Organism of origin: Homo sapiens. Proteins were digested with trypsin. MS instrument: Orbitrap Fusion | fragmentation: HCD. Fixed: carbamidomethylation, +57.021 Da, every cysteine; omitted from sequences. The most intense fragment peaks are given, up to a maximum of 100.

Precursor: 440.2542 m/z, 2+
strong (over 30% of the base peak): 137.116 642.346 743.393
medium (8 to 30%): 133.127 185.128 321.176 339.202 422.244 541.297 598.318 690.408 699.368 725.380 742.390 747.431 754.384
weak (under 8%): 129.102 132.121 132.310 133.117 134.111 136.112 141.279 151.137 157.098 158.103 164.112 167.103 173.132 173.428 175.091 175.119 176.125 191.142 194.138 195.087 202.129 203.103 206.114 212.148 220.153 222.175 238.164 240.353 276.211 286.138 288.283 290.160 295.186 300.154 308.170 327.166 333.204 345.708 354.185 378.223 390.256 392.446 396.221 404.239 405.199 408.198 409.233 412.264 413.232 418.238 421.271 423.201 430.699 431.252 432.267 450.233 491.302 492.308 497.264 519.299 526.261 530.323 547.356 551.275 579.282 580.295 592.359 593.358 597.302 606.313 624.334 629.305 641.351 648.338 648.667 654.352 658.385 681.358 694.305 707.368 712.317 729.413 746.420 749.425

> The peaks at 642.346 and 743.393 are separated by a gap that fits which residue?
The gap amounts to 101.047; the matching residue is threonine (T) at residue mass 101.048.

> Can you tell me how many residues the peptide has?
Length: 8 residues.

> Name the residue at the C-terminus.
Arginine, symbol R.

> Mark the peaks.
m/z 185.128: y1 +R(+10)
m/z 339.202: y3 +PG
m/z 642.346: y6 +TTT
m/z 743.393: y7 +T
m/z 238.164: b2 +K(+8)T
m/z 624.334: y6-H2O
m/z 725.380: y7-H2O
m/z 220.153: b2-H2O
m/z 431.252: p-H2O^2+
m/z 300.154: int(TTP)
m/z 405.199: int(TTTT)

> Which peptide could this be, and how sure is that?
- K(+8)TTTTPGR(+10) (probable)